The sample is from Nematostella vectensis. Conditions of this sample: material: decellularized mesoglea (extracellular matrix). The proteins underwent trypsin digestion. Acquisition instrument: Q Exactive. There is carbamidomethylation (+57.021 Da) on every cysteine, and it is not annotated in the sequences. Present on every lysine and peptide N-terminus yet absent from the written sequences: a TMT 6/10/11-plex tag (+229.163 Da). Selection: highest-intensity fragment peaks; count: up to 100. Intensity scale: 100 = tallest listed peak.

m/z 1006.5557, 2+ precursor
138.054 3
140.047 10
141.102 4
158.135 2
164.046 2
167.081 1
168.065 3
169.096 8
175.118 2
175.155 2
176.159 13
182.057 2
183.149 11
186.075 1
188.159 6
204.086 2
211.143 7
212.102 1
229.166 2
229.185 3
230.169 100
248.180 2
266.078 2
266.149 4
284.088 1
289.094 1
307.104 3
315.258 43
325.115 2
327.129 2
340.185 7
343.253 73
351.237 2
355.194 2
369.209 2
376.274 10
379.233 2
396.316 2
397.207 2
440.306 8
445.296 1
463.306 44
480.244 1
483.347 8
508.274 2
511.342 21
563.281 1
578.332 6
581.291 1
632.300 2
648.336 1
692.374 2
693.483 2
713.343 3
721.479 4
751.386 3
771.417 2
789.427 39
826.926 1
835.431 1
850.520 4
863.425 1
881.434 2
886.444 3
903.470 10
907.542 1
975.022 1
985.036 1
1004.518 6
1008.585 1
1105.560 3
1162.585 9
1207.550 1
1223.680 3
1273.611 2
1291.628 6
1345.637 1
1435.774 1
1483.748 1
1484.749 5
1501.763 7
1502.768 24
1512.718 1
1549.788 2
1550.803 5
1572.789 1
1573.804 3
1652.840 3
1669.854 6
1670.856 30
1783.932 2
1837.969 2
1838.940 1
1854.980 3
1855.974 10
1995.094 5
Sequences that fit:
  LPAPIEGTTNPNDSK | 99%
PTMs: only the fixed ones
Calculated mass: 2011.0992 Da
Mass error: -1.2 ppm
Protein's organism: Nematostella vectensis
Observed mass: 2011.097 Da
Fragment assignments:
376.274  y1 +K
463.306  y2 +S
578.332  y3 +D
692.374  y4 +N
789.427  y5 +P
903.470  y6 +N
1004.518  y7 +T
1105.560  y8 +T
1162.585  y9 +G
1291.628  y10 +E
1501.763  y12 +PI
751.386  y12++
1572.789  y13 +A
1669.854  y14 +P
835.431  y14++
343.253  b1 +L
440.306  b2 +P
511.342  b3 +A
721.479  b5 +PI
850.520  b6 +E
907.542  b7 +G
1008.585  b8 +T
1223.680  b10 +TN
1549.788  b13 +PND
445.296  y2-H2O
771.417  y5-H2O
886.444  y6-NH3
1273.611  y10-H2O
1483.748  y12-H2O
1484.749  y12-NH3
1652.840  y14-NH3
315.258  a1
483.347  a3
693.483  a5
141.102  int(PA-CO)
169.096  int(PA)
183.149  int(PI-CO)
211.143  int(PI)
212.102  int(NP)
266.149  int(PAP)
327.129  int(PND)
340.185  int(PIE)
379.233  int(PAPI)
397.207  int(PIEG)
508.274  int(PAPIE)
230.169  whole tag